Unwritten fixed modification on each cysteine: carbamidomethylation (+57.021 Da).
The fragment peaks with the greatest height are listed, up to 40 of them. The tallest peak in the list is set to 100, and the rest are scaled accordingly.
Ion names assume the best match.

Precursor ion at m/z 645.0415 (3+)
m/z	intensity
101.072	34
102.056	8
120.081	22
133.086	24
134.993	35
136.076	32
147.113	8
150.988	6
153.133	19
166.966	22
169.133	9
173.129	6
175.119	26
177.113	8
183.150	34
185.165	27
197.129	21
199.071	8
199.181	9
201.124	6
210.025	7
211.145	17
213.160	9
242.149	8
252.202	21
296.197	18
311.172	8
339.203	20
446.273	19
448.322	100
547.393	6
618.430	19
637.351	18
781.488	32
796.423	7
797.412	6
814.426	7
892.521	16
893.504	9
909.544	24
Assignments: y1 +K(+6) = 153.133; y2 +V = 252.202; y4 +PV = 448.322; y5 +V = 547.393; y6 +A = 618.430; y7 +Y = 781.488; y8 +Q = 909.544; b2 +VL = 213.160; b8 = 814.426; y8-NH3 = 892.521; b8-H2O = 796.423; b8-NH3 = 797.412; a2 = 185.165; int VP-CO = 169.133; int SL-CO = 173.129; int PI-CO = 183.150; int VP = 197.129; int SL = 201.124; int PI = 211.145; int LQ = 242.149; int VPV = 296.197; int PIQ = 339.203; imm Q = 101.072; imm E = 102.056; imm Y = 136.076
Best match: VLQSLGSEPIQYAVPVVK(+6)
Est. probability: 99%
Competing matches: n/a
Modifications: a heavy SILAC label on K18 | Theoretical neutral mass: 1932.1027 Da | Precursor mass error: -0.0 ppm | Bond coverage: 9 of 17 | Protein match: Unconventional myosin-Ic (Myo1c, Q9WTI7) | Residues: 910-927 | Neutral mass: 1932.103 Da | Residues the ladder does not order: V1-L2, Q3-E8, P9-I10, P15-V16

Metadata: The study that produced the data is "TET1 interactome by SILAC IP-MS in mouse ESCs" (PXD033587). Material from Mus musculus was analysed. Sample conditions: material: embryonic stem cells; silac mix: Tet1 FLAG IP (light) vs empty vector IP (heavy). The proteins had been digested by trypsin. Acquisition: HCD on LTQ Orbitrap Velos.